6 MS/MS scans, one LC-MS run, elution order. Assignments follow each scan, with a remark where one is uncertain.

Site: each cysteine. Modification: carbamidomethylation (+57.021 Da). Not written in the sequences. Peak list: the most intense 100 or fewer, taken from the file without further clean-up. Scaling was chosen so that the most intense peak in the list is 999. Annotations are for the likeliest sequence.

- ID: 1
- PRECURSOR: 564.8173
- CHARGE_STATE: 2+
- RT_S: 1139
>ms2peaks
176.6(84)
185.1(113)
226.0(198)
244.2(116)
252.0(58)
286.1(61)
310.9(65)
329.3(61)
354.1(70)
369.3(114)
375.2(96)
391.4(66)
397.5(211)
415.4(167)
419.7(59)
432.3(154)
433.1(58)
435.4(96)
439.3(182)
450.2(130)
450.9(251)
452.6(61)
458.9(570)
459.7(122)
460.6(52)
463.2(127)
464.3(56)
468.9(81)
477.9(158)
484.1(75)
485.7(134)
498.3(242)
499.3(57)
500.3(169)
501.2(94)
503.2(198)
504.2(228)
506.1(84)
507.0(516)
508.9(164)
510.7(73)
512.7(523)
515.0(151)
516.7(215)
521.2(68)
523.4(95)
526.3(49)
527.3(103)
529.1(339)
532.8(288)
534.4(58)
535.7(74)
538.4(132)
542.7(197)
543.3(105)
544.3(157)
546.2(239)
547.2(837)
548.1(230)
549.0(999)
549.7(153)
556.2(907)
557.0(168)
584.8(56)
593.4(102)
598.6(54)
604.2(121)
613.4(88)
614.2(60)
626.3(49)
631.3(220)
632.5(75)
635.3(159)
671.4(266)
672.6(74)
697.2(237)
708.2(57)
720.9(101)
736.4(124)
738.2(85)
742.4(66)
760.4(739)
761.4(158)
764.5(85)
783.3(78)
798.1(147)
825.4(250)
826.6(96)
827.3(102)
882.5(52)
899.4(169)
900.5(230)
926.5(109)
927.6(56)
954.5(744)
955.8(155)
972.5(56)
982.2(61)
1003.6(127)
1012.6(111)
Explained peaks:
ion	m/z
y3 +AER	375.2
y4 +G	432.3
y5 +A	503.2
y6 +Q	631.3
y7 +E	760.4
y8++ +R	458.9
b3 +VLR	369.3
b4 +E	498.3
b5 +Q	626.3
b8 +AGA	825.4
b9 +E	954.5
y2-H2O	286.1
y7-H2O	742.4
y8-NH3	899.4
b7-H2O	736.4
parent-H2O++	556.2
y4 13C	433.1
b4 13C	499.3
y6 13C	632.5
y7 13C	761.4
b8 13C	826.6
Peptide call: VLREQAGAER
P(correct): 99%
Precursor error: +13.6 ppm; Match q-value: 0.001; Order not fixed by the main ion series: V1-L2

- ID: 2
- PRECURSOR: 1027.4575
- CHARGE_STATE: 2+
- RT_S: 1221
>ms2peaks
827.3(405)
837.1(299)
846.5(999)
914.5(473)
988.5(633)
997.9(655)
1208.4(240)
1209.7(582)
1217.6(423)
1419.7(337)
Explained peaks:
ion	m/z
y7	837.1
y10 +SRQ	1208.4
b8	846.5
b11 +SRQ	1217.6
b13 +SD	1419.7
Peptide call: GRGYEPADSRQSDEDESR
P(correct): 60%
Lower-ranked matches: something unlisted [40%]

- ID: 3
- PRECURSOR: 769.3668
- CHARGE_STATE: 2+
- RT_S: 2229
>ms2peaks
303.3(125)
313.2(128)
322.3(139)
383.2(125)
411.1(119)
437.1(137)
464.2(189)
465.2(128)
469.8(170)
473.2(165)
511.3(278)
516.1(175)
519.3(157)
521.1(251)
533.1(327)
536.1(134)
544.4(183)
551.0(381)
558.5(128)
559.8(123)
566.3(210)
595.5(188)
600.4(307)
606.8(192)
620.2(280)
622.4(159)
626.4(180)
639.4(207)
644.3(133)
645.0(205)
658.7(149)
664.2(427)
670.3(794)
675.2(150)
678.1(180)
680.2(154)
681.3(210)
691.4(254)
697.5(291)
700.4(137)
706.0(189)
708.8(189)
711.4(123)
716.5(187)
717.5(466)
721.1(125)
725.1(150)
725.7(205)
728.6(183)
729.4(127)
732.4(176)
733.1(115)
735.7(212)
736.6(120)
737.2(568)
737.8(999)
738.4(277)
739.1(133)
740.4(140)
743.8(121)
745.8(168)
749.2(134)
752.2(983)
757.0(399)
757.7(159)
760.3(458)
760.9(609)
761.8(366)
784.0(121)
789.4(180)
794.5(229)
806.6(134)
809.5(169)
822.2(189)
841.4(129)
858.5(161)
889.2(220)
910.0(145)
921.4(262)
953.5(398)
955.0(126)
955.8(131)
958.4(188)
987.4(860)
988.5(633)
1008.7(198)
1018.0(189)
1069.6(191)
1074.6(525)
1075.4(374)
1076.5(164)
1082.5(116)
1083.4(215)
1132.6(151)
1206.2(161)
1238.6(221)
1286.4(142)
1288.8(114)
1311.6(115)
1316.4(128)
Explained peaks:
ion	m/z
y5	519.3
y6 +T	620.2
y7 +A	691.4
y10 +PQA	987.4
y11 +S	1074.6
b4	464.2
b5-H2O	533.1
parent-H2O++	760.3
y10 13C	988.5
y11 13C	1075.4
Peptide call: DGQYSPQAATGEVSK
P(correct): 95%
Precursor error: +8.7 ppm; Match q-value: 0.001; Order not fixed by the main ion series: D1-Y4, P6-A8, G11-K15

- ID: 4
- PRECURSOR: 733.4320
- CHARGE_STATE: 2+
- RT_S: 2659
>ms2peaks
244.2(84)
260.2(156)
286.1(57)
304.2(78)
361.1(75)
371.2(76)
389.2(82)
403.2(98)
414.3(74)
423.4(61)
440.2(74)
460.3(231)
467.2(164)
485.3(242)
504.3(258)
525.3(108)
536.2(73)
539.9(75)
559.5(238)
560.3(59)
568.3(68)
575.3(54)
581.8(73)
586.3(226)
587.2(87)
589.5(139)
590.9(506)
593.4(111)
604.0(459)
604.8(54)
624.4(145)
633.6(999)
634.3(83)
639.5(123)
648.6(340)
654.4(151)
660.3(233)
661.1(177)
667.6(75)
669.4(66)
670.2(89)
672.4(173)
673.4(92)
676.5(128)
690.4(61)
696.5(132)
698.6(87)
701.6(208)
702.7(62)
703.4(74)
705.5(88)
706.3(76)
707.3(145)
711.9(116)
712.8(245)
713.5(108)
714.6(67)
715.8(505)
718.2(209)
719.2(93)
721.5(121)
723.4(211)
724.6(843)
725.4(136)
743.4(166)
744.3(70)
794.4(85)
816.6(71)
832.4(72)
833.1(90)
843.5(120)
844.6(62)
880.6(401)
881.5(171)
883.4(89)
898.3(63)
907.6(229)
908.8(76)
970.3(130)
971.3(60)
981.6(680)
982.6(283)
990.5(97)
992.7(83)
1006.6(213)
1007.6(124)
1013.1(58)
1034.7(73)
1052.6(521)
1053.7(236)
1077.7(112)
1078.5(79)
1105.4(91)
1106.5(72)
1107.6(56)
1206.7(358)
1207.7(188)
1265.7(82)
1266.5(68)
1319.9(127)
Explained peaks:
ion	m/z
y2 +LK	260.2
y3 +E	389.2
y4 +A	460.3
y5 +V	559.5
y6 +I	672.4
y7 +A	743.4
y8 +H	880.6
y9 +T	981.6
y10 +A	1052.6
y11++ +K	590.9
y12++ +D	648.6
b3 +GID	286.1
b4 +K	414.3
b5 +A	485.3
b6 +T	586.3
b7 +H	723.4
b8 +A	794.4
b9 +I	907.6
b10 +V	1006.6
b11 +A	1077.7
b12 +E	1206.7
b12++	604.0
b13 +L	1319.9
y3-H2O	371.2
y6-H2O	654.4
y10-H2O	1034.7
b6-H2O	568.3
parent-H2O++	724.6
y5 13C	560.3
b6 13C	587.2
y6 13C	673.4
y7 13C	744.3
y8 13C	881.5
b9 13C	908.8
y9 13C	982.6
b10 13C	1007.6
y10 13C	1053.7
b11 13C	1078.5
b12 13C	1207.7
Peptide call: GIDKATHAIVAELK
P(correct): 99%
Precursor error: +13.2 ppm; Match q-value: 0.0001; Order not fixed by the main ion series: G1-I2

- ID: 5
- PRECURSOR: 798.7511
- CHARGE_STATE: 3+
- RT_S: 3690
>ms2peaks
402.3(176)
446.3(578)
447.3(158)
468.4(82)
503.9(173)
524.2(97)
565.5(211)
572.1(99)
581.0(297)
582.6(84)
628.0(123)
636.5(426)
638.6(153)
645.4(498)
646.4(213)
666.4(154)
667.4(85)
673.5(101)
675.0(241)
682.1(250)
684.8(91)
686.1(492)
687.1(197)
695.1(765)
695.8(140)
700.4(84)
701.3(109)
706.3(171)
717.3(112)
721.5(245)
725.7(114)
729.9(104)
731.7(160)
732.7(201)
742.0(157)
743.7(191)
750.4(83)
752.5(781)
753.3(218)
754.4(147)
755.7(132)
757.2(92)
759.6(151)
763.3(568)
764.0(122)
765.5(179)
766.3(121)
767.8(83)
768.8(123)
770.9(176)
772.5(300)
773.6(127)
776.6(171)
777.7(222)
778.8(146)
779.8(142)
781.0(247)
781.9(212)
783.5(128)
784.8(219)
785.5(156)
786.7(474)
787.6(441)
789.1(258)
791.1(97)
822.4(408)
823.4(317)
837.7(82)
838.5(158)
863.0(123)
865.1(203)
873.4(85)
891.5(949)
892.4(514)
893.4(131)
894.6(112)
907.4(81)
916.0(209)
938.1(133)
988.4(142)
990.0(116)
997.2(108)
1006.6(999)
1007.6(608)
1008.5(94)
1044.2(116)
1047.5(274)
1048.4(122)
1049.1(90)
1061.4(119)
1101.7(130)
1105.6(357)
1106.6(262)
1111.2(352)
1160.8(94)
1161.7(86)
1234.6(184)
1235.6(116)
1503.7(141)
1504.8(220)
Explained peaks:
ion	m/z
y3 +QVR	402.3
y5 +TY	666.4
y7 +PQ	891.5
y7++	446.3
y8 +D	1006.6
y9 +V	1105.6
y10 +E	1234.6
y13++ +PQI	786.7
y14++ +T	837.7
b8	822.4
b10 +PQ	1047.5
b10++	524.2
b11++ +I	581.0
b12++ +E	645.4
b13++ +V	695.1
b14 +D	1503.7
b14++	752.5
b16++ +PQ	865.1
b18++ +TY	997.2
b12-H2O++	636.5
b13-H2O++	686.1
y5 13C	667.4
y7 13C	892.4
y8 13C	1007.6
b10 13C	1048.4
y9 13C	1106.6
y10 13C	1235.6
Peptide call: DLIHNGATPQIEVDPQTYQVR
P(correct): 99%
Precursor error: +14.2 ppm; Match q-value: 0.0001; Order not fixed by the main ion series: D1-A7, P9-Q10, P15-Q16, T17-Y18, Q19-R21

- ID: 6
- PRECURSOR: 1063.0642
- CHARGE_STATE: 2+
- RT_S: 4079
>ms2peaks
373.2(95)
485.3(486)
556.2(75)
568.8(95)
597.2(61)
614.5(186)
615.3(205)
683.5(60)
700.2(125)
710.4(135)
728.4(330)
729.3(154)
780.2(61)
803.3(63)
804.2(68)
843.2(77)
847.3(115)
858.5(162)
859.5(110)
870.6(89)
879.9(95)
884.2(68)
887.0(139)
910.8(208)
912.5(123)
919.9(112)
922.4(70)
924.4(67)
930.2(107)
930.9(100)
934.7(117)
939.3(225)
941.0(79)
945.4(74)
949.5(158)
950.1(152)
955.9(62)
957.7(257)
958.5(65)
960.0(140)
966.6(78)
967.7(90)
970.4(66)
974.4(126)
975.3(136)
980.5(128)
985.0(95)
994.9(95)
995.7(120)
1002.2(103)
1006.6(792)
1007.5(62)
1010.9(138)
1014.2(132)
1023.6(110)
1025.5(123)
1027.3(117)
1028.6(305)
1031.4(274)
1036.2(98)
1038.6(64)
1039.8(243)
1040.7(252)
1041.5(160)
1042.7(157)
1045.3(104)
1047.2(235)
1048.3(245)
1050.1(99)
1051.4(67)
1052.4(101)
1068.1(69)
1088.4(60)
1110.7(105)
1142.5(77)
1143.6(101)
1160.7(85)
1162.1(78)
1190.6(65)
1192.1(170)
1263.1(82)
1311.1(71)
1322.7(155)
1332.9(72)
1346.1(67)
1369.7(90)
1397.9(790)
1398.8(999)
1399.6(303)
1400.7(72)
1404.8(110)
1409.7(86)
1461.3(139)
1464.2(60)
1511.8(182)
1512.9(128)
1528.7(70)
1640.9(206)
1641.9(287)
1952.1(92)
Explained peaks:
ion	m/z
y4	485.3
y5 +E	614.5
y7 +ML	858.5
y8 +V	957.7
y13	1397.9
y18++	950.1
y19++ +L	1006.6
b7	728.4
b9 +PS	912.5
b11 +AG	1040.7
b14 +QVM	1398.8
b15 +L	1511.8
b16 +E	1640.9
y5-NH3	597.2
y18-H2O++	941.0
b10-NH3	966.6
b7-H2O or y6-NH3	710.4
b7 13C	729.3
y7 13C	859.5
b11 13C	1041.5
b14 13C	1399.6
b15 13C	1512.9
Peptide call: ILGSDLEPSAGQVMLEPNVR
P(correct): 99%
Precursor error: +11.9 ppm; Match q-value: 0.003; Order not fixed by the main ion series: G3-E7, P8-S9, A10-G11, P17-R20

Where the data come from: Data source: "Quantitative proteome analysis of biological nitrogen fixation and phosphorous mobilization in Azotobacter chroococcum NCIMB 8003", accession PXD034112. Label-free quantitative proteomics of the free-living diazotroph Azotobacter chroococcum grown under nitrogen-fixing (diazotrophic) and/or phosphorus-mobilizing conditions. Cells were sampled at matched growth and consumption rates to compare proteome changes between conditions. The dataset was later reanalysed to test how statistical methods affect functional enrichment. Cells washed in phosphate buffer, sonicated, proteins precipitated with 2D Clean-Up kit, resuspended in urea buffer; label-free LC-MS/MS on Orbitrap Fusion. Experimental condition: organism: Azotobacter chroococcum; strain: NCIMB 8003; material: cells. The digestion used trypsin. Measured on Orbitrap Fusion (CID). Fragment m/z values are accurate only to about 0.5.